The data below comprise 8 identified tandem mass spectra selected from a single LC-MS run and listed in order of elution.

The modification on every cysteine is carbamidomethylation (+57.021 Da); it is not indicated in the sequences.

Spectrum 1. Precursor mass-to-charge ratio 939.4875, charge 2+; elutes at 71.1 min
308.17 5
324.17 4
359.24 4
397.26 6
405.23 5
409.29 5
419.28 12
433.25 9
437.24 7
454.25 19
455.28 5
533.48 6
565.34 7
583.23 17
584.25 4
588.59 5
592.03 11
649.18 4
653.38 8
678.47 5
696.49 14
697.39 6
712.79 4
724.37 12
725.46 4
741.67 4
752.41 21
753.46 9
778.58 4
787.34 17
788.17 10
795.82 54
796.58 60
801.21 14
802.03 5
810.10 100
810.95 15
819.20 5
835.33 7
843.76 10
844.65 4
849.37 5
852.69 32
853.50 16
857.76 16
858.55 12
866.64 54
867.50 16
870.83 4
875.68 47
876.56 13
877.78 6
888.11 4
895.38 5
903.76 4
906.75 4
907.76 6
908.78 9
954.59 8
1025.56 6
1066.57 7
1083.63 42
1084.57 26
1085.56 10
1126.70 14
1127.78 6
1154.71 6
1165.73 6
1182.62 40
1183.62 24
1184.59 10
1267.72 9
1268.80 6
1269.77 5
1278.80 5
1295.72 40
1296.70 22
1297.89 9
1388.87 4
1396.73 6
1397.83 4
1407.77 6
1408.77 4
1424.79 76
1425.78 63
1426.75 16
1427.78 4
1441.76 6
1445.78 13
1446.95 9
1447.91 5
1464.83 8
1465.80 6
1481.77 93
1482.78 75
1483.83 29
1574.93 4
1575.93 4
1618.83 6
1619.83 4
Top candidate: RFEGYVTTEVLEGHLK [firm]
Formula: C85H132N22O26 | Explained intensity: 66% | Bonds covered: 14 of 15 | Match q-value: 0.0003
What each peak is:
* 810.10 = b14^2
* 1481.77 = b13
* 1424.79 = b12
* 1482.78 = b13 iso1
* 1425.78 = b12 iso1
* 866.64 = b15^2
* 1083.63 = b9
* 1182.62 = b10
* 1295.72 = b11
* 852.69 = y15-H2O^2
* 1084.57 = b9 iso1
* 1183.62 = b10 iso1
* 1296.70 = b11 iso1
* 752.41 = b6
* 454.25 = y4
* 583.23 = y5
* 853.50 = b7
* 696.49 = y6
* 1126.70 = y10
* 1445.78 = y13
* 724.37 = a6
* 592.03 = b10^2
* 433.25 = b3
* 1446.95 = y13 iso1
* 1267.72 = a11
* 753.46 = b6 iso1
* 1464.83 = b13-NH3
* 653.38 = b5
* 954.59 = b8
* 1066.57 = b9-NH3
* 565.34 = y5-H2O
* 437.24 = y4-NH3
* 1154.71 = a10
* 1407.77 = b12-NH3
* 1618.83 = b14
* 1127.78 = y10 iso1
* 697.39 = y6 iso1
* 1396.73 = a12
* 1025.56 = y9
* 1465.80 = b13-NH3 iso1
* 397.26 = y3
* 405.23 = a3
* 455.28 = y4 iso1
* 678.47 = y6-H2O
* 1574.93 = y14
* 1388.87 = y12
* 778.58 = y7-NH3
* 1575.93 = y14 iso1
* 584.25 = y5 iso1
* 1408.77 = b12-NH3 iso1
* 1619.83 = b14 iso1

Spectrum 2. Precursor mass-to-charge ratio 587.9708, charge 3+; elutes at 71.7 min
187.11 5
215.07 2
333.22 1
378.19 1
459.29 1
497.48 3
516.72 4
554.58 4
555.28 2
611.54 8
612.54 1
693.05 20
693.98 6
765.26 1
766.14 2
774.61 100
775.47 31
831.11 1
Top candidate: TLYYLDFHHLPQSK [firm]
Formula: C84H120N20O22 | Explained intensity: 75% | Bonds covered: 5 of 13 | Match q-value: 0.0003
What each peak is:
* 774.61 = y12^2
* 693.05 = y11^2
* 611.54 = y10^2
* 187.11 = a2
* 516.72 = y12^3
* 497.48 = y8^2
* 215.07 = b2
* 378.19 = b3
* 459.29 = y4

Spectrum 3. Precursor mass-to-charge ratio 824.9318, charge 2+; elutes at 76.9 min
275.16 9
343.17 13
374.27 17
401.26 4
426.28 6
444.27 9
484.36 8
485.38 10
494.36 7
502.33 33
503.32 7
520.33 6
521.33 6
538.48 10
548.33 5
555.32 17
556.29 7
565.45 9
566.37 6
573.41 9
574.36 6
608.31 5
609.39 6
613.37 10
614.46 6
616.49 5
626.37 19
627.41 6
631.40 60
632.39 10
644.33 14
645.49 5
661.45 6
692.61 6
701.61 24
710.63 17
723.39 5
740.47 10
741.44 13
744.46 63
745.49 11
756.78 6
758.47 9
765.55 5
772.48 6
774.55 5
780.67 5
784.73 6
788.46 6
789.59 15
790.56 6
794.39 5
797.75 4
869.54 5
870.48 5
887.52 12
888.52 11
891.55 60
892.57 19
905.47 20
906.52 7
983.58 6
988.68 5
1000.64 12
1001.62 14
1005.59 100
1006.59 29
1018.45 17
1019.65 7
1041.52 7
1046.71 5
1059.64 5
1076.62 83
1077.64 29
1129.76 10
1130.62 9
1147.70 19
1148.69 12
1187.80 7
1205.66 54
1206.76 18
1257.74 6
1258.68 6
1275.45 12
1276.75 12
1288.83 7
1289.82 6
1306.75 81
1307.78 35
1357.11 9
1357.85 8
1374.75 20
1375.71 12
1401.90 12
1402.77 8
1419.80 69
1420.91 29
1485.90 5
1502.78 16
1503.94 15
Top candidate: TQLTEANFLEQVQK [firm]
Formula: C72H117N19O25 | Explained intensity: 80% | Bonds covered: 13 of 13 | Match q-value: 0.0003
What each peak is:
* 1005.59 = y8
* 1076.62 = y9
* 1306.75 = y11
* 1419.80 = y12
* 744.46 = y6
* 891.55 = y7
* 631.40 = y5
* 1205.66 = y10
* 1307.78 = y11 iso1
* 502.33 = y4
* 1077.64 = y9 iso1
* 1006.59 = y8 iso1
* 1420.91 = y12 iso1
* 701.61 = y12-H2O^2
* 1374.75 = b12
* 905.47 = b8
* 1147.70 = b10
* 892.57 = y7 iso1
* 626.37 = b6-H2O
* 1206.76 = y10 iso1
* 1018.45 = b9
* 555.32 = b5-H2O
* 374.27 = y3
* 710.63 = y12^2
* 1502.78 = b13
* 1503.94 = b13 iso1
* 644.33 = b6
* 1001.62 = b9-NH3
* 343.17 = b3
* 741.44 = b7-NH3
* 887.52 = b8-H2O
* 1375.71 = b12 iso1
* 1000.64 = b9-H2O
* 1148.69 = b10 iso1
* 745.49 = y6 iso1
* 485.38 = y4-NH3
* 632.39 = y5 iso1
* 613.37 = y5-H2O
* 740.47 = b7-H2O
* 758.47 = b7
* 573.41 = b5
* 275.16 = y2
* 444.27 = b4
* 484.36 = y4-H2O
* 1357.85 = b12-NH3
* 1288.83 = y11-H2O
* 906.52 = b8 iso1
* 1187.80 = y10-H2O
* 1258.68 = b11-NH3
* 1257.74 = b11-H2O
* 1289.82 = y11-H2O iso1
* 426.28 = b4-H2O
* 616.49 = a6
* 645.49 = b6 iso1
* 1059.64 = y9-NH3
* 774.55 = y13^2
* 1485.90 = b13-NH3

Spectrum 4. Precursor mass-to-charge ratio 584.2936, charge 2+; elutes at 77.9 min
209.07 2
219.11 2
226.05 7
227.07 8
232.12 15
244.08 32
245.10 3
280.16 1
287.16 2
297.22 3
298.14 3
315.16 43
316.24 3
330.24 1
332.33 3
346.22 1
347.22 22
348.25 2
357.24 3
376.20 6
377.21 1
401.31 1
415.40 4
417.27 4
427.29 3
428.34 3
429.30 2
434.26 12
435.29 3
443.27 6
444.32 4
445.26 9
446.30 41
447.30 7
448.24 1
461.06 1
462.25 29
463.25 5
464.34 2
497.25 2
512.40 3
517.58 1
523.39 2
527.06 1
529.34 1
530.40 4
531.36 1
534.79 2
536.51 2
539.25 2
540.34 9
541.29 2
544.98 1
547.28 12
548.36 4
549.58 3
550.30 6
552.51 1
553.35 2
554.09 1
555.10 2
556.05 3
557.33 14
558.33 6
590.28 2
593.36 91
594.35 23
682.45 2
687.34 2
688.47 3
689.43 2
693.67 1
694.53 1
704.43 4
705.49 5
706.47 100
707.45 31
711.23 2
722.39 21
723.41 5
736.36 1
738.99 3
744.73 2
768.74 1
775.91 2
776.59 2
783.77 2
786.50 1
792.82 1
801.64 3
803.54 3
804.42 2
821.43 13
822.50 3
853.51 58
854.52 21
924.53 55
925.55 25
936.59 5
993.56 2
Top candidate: DQAFLFVDGR [firm]
Formula: C53H78N14O16 | Explained intensity: 80% | Bonds covered: 7 of 9 | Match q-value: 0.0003
What each peak is:
* 706.47 = y6
* 593.36 = y5
* 853.51 = y7
* 924.53 = y8
* 315.16 = b3
* 446.30 = y4
* 244.08 = b2
* 707.45 = y6 iso1
* 462.25 = b4
* 925.55 = y8 iso1
* 594.35 = y5 iso1
* 347.22 = y3
* 722.39 = b6
* 854.52 = y7 iso1
* 232.12 = y2
* 557.33 = b5-H2O
* 821.43 = b7
* 434.26 = a4
* 445.26 = b4-NH3
* 227.07 = b2-NH3
* 447.30 = y4 iso1
* 226.05 = b2-H2O
* 723.41 = b6 iso1
* 463.25 = b4 iso1
* 936.59 = b8
* 704.43 = b6-H2O
* 298.14 = b3-NH3
* 427.29 = y7^2
* 822.50 = b7 iso1
* 688.47 = y6-H2O
* 803.54 = b7-H2O

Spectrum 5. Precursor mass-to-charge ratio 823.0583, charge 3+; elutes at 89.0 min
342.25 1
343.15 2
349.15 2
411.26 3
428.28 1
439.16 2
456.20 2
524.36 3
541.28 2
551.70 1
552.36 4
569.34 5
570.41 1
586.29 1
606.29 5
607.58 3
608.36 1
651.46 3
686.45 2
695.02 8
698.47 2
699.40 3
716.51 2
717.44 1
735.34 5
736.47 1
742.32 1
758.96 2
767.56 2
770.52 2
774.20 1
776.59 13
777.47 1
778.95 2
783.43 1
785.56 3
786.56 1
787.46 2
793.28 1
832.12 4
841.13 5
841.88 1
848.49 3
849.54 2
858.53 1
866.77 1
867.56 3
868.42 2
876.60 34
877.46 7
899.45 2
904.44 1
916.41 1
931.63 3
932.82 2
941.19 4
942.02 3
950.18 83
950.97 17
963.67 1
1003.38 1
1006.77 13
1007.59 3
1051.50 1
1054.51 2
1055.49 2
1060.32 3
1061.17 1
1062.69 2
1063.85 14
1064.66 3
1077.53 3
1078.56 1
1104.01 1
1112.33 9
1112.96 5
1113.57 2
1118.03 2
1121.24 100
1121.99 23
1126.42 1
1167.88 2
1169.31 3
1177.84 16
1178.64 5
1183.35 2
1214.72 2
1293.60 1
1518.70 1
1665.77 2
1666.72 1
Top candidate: ILDNLFAEYSSHNDLESGIDSK [firm]
Formula: C107H163N27O40 | Explained intensity: 67% | Bonds covered: 14 of 21 | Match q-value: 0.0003
What each peak is:
* 1121.24 = y20^2
* 950.18 = y17^2
* 876.60 = y16^2
* 1177.84 = y21^2
* 1063.85 = y19^2
* 1006.77 = y18^2
* 776.59 = y14^2
* 1112.33 = y20-H2O^2 or y20-NH3^2
* 695.02 = y13^2
* 841.13 = y15^2
* 735.34 = y7
* 606.29 = y6
* 569.34 = b5
* 552.36 = b5-NH3
* 848.49 = y8
* 931.63 = b16^2
* 1077.53 = y10
* 699.40 = b6-NH3
* 651.46 = y12^2
* 456.20 = b4
* 849.54 = y8 iso1
* 736.47 = y7 iso1
* 570.41 = b5 iso1
* 1078.56 = y10 iso1

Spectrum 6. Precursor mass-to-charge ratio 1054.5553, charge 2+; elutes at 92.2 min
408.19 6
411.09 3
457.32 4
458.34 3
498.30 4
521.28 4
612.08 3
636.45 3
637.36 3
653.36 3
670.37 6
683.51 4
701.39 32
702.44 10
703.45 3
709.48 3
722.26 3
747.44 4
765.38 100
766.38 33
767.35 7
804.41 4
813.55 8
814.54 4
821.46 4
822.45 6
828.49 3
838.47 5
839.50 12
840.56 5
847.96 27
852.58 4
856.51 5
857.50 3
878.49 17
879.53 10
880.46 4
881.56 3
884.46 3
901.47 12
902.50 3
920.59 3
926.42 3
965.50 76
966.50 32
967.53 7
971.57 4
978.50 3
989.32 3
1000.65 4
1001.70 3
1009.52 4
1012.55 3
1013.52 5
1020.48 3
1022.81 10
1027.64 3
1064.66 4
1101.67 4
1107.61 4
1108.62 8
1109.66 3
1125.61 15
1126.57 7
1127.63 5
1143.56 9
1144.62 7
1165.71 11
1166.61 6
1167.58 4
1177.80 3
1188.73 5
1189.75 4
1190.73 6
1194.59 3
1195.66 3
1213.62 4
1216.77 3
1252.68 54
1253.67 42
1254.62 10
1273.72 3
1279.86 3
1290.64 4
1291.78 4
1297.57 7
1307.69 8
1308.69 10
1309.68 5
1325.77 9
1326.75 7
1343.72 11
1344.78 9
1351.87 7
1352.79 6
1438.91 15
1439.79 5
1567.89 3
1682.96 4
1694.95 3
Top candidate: INLSNQSVSTVSLPFLGM[+15.9949]GK [firm]
Formula: C92H154N24O30S | Explained intensity: 60% | Bonds covered: 10 of 19 | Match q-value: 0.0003
What each peak is:
* 765.38 = y7
* 965.50 = y9
* 1252.68 = y12
* 1253.67 = y12 iso1
* 766.38 = y7 iso1
* 966.50 = y9 iso1
* 878.49 = y8
* 1125.61 = b11-H2O
* 1438.91 = y14
* 839.50 = b8-NH3
* 1165.71 = y11
* 1343.72 = b13
* 879.53 = y8 iso1
* 1325.77 = b13-H2O
* 1143.56 = b11
* 1344.78 = b13 iso1
* 1144.62 = b11 iso1
* 1166.61 = y11 iso1
* 408.19 = y4
* 670.37 = b6
* 838.47 = b8-H2O
* 840.56 = b8-NH3 iso1
* 856.51 = b8
* 1439.79 = y14 iso1
* 521.28 = y5
* 1064.66 = y10
* 1213.62 = b12-NH3
* 747.44 = y7-H2O
* 1682.96 = b16-H2O
* 884.46 = y17^2
* 828.49 = a8
* 857.50 = b8 iso1
* 926.42 = b9-NH3
* 653.36 = b6-NH3

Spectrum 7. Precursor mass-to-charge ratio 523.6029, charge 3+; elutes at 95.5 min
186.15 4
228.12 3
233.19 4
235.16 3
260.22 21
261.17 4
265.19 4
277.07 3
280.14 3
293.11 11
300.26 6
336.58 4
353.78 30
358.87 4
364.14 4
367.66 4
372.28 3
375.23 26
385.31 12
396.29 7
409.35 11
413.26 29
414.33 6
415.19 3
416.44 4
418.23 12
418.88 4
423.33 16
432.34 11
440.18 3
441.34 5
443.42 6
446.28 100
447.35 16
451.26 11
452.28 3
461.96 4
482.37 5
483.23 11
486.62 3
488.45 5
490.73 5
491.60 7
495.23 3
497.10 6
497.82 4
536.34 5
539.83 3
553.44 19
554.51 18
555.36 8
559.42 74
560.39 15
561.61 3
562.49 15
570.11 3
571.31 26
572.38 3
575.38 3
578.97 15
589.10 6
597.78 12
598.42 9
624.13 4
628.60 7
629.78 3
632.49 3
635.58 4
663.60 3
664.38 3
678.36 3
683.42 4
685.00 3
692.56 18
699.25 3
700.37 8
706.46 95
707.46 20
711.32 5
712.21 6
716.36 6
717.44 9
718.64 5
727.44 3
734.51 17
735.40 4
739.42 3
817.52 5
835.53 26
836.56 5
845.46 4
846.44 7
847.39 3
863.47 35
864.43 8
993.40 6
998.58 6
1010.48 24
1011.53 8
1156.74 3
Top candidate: GQNLSAYEFLADIK [firm]
Formula: C71H109N17O23 | Explained intensity: 72% | Bonds covered: 10 of 13 | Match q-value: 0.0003
What each peak is:
* 446.28 = y4
* 706.46 = y6
* 559.42 = y5
* 863.47 = b8
* 353.78 = y6^2
* 413.26 = b4
* 375.23 = y3
* 571.31 = b6
* 835.53 = y7
* 1010.48 = b9
* 260.22 = y2
* 707.46 = y6 iso1
* 553.44 = b10-H2O^2 or b6-H2O
* 692.56 = y12^2
* 734.51 = b7
* 423.33 = b8-H2O^2
* 447.35 = y4 iso1
* 562.49 = b10^2
* 578.97 = y10^2
* 560.39 = y5 iso1
* 418.23 = y7^2
* 385.31 = a4
* 597.78 = b11^2
* 432.34 = b8^2
* 409.35 = y7-H2O^2
* 483.23 = b5-NH3
* 864.43 = b8 iso1
* 1011.53 = b9 iso1
* 414.33 = b4 iso1
* 300.26 = b3
* 998.58 = y8
* 716.36 = b7-H2O
* 836.56 = y7 iso1
* 735.40 = b7 iso1
* 186.15 = b2
* 845.46 = b8-H2O
* 572.38 = b6 iso1

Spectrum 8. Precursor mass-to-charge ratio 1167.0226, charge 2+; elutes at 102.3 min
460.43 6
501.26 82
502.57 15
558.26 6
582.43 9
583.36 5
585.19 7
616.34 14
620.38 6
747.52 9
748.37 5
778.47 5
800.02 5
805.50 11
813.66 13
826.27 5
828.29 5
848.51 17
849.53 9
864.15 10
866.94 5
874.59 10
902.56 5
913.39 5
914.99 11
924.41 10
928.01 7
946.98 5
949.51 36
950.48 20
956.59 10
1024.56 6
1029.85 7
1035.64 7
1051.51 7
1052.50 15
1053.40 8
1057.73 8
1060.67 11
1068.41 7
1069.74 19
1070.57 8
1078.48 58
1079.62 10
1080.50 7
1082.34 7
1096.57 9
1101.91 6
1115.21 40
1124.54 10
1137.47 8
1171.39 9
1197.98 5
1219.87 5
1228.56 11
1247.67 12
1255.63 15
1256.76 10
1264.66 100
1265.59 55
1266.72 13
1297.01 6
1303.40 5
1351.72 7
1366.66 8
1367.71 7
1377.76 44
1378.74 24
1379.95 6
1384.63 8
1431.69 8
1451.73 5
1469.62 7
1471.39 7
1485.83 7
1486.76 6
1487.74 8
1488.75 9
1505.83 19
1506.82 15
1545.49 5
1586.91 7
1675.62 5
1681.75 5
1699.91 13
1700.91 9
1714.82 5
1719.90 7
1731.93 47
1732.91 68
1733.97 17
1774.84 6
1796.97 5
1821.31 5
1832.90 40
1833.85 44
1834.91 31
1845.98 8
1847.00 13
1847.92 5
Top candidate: GLGEMNPEQLWETTMDPQTR [good]
Formula: C98H153N27O35S2 | Explained intensity: 61% | Bonds covered: 11 of 19 | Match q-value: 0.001
What each peak is:
* 1264.66 = y10
* 501.26 = y4
* 1078.48 = y9
* 1265.59 = y10 iso1
* 1731.93 = y14
* 1833.85 = b16 iso1
* 1377.76 = y11
* 1832.90 = b16
* 949.51 = y8
* 1378.74 = y11 iso1
* 950.48 = y8 iso1
* 1069.74 = b10
* 1505.83 = y12
* 848.51 = y7
* 1052.50 = b10-NH3
* 1506.82 = y12 iso1
* 1255.63 = b11
* 616.34 = y5
* 1699.91 = b15-H2O
* 1247.67 = y10-NH3
* 1060.67 = y9-H2O
* 1256.76 = b11 iso1
* 956.59 = b9
* 1079.62 = y9 iso1
* 1488.75 = y12-NH3
* 747.52 = y6
* 1700.91 = b15-H2O iso1
* 849.53 = y7 iso1
* 1384.63 = b12
* 1053.40 = b10-NH3 iso1
* 1845.98 = y15
* 1070.57 = b10 iso1
* 1366.66 = b12-H2O
* 1487.74 = y12-H2O
* 585.19 = b6-NH3
* 1586.91 = b14
* 1051.51 = b10-H2O
* 1485.83 = b13
* 1486.76 = b13 iso1
* 460.43 = a5
* 1714.82 = y14-NH3
* 748.37 = y6 iso1

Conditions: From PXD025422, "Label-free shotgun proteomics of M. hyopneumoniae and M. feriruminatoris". The study's record names Mesomycoplasma hyopneumoniae 232 and Mycoplasma feriruminatoris. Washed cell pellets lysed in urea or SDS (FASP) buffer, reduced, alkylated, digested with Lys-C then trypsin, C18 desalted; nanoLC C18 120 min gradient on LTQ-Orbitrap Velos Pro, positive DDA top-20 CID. For digestion, trypsin was used. How were the spectra acquired? On LTQ Orbitrap Velos, using CID. Fragment m/z values are accurate only to about 0.5.